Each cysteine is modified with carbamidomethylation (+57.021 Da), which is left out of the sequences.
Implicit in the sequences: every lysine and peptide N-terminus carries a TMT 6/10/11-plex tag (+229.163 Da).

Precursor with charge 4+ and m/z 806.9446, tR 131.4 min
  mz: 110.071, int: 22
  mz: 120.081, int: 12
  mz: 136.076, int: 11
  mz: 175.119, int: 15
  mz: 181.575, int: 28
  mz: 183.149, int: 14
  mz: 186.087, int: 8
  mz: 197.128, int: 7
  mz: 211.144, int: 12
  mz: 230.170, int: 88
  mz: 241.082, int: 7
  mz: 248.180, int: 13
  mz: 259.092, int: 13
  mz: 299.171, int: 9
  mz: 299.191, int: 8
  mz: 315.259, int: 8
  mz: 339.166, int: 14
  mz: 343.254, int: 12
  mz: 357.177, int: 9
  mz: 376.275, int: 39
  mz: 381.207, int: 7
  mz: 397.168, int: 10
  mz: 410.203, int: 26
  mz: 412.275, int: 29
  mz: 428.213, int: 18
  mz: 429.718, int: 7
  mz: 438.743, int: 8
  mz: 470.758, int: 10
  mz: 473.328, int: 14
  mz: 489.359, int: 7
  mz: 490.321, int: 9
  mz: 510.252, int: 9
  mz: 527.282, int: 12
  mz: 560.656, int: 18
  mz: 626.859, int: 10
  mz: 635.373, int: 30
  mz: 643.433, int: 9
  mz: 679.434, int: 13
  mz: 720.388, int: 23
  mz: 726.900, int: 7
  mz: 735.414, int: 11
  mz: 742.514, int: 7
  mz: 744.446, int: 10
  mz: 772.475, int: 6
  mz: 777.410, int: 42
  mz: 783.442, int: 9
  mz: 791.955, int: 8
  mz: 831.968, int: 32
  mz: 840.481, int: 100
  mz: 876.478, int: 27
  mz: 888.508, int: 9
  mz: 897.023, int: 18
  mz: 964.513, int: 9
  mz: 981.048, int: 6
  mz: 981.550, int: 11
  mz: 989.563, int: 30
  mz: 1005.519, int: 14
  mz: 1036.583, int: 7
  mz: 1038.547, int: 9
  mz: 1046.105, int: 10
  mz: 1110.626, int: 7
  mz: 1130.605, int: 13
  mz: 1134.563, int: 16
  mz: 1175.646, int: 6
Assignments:
ion	m/z
int LP-CO	183.15
int GQ	186.09
int LP	211.14
tag ion	230.17
int EE-H2O	241.08
int EE	259.09
int LGQ	299.17
y1	376.28
b1	397.17
b2-H3PO4	412.28
int ELGQ	428.21
b2	510.25
y13^3	560.66
y9-NH3^2	626.86
y9^2	635.37
b5-H3PO4	679.43
b4	720.39
y11-NH3^2	726.90
y11^2	735.41
y4	742.51
b5	777.41
y12-NH3^2	783.44
y12^2	791.96
y13-NH3^2	831.97
y13^2	840.48
b6	876.48
y14-NH3^2	888.51
y14^2	897.02
y16-NH3^2	981.05
y16-NH3^2 M+1	981.55
y16^2	989.56
b7	1005.52
b8-H3PO4	1036.58
y17^2	1046.11
y18^2	1110.63
b8	1134.56
Putative peptide: S[Phospho]LPLGVEELGQLPLAEGPCGRPLRK (prob. 99%)
Modifications: phosphorylation on S1 | Chemical formula: C134[13C]8H241N36[15N]2O42PS | Theoretical neutral mass: 3223.7558 Da | Precursor mass error: -2.0 ppm | Source protein: Regulator of G-protein signaling 14 (Rgs14, P97492) | Residues: 218-242 | Organism: Mus musculus | Observed mass: 3223.749 Da | Order taken from the database: P3-L4, G10-Q11, A15-E16, G17-R21, P22-R24

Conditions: The analysed material came from Mus musculus. Recorded for this sample: strain: C57BL/6J background; material: hippocampus; time: postnatal day 20; extract: total proteome (phospho-enrichment flow-through), high-pH reversed-phase fraction; tmt mix: 5 control and 5 Ndr1/2 double knockout hippocampi; fraction: high-pH fraction 4. Protein cleavage by trypsin. The instrument in this experiment was Orbitrap Eclipse; ions were fragmented by HCD.